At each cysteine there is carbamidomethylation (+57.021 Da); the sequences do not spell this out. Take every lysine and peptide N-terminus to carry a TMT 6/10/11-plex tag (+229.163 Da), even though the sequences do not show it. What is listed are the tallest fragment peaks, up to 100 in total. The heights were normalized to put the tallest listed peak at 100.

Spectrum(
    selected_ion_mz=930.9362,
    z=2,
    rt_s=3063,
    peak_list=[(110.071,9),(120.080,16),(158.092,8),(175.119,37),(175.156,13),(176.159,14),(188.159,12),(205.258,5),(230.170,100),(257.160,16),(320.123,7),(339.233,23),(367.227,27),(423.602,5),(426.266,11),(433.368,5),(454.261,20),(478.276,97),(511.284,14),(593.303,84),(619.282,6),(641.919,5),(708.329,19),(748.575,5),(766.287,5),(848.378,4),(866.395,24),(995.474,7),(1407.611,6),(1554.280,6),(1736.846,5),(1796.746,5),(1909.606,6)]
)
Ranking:
#1 HSGPNSADSAN(+0.98)DGFVR 0.99
Modified residues: deamidation on N11; Formula: C74[13C]4H118N23[15N]O29; Monoisotopic mass: 1859.8601 Da; Mass error: -1.2 ppm; Intensity explained: 84%; Precursor neutral mass: 1859.858 Da
Peak assignments: 230.170 (cleaved tag), 478.276 (y4), 593.303 (y5), 175.119 (y1), 367.227 (b1), 866.395 (y8), 339.233 (a1), 454.261 (b2), 708.329 (y6), 120.080 (imm(F)), 257.160 (y2-NH3), 511.284 (b3), 426.266 (a2), 110.071 (imm(H)), 158.092 (y1-NH3), 995.474 (b8), 320.123 (int DGF), 1407.611 (y14)

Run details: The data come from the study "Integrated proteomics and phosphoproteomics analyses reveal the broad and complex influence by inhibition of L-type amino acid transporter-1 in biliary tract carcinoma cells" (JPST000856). The sample was obtained from Homo sapiens. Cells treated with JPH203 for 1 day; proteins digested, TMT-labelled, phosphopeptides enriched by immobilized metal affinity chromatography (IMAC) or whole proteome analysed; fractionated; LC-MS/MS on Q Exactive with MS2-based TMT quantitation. Proteolysis was carried out with trypsin. Acquired on Q Exactive.